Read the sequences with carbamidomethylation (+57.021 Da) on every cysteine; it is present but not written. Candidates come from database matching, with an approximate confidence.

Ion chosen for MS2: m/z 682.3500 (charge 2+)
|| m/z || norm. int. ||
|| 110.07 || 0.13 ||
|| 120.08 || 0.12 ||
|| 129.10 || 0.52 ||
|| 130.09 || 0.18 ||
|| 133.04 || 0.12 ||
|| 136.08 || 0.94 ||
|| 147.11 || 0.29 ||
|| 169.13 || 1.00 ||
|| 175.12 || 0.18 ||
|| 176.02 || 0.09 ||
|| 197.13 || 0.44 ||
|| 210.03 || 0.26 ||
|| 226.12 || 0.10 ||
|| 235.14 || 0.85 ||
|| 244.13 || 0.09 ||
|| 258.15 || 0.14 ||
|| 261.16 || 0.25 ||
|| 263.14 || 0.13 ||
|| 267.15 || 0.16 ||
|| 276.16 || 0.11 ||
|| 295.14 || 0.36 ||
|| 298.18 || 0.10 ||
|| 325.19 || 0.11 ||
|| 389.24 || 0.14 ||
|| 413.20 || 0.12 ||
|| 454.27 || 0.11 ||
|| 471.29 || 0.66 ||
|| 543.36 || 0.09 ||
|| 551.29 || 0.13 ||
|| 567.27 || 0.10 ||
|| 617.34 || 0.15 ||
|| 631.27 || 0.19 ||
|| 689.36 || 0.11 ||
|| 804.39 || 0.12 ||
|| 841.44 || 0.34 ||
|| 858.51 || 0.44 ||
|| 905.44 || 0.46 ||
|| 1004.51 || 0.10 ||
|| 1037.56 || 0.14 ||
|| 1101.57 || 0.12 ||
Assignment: YVPVTDM(ox)APLNK
P(correct): 99%
Chemical formula: C61H98N14O19S
Monoisotopic mass: 1362.6853 Da
Mass error: +0.1 ppm
Order not fixed by the main ion series: Y1-V2, M7-A8, P9-L10
Interpreted peaks: [(129.10, "y1-H2O"), (130.09, "y1-NH3"), (136.08, "immonium Y"), (147.11, "y1"), (169.13, "internal VP-CO"), (197.13, "internal VP"), (235.14, "a2"), (244.13, "y2-NH3"), (261.16, "y2"), (263.14, "b2"), (298.18, "internal PVT"), (325.19, "internal PLN"), (413.20, "internal PVTD"), (454.27, "y4-NH3"), (471.29, "y4"), (551.29, "y10++"), (631.27, "internal PVTDM(ox)A"), (689.36, "y6"), (804.39, "y7"), (841.44, "y8-CH4SO"), (905.44, "y8"), (1004.51, "y9"), (1101.57, "y10")]

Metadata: The sample originates from Homo sapiens. Recorded for this sample: material: ejaculated spermatozoa. Enzymatic digestion was performed using trypsin. The peptide ions were fragmented by HCD.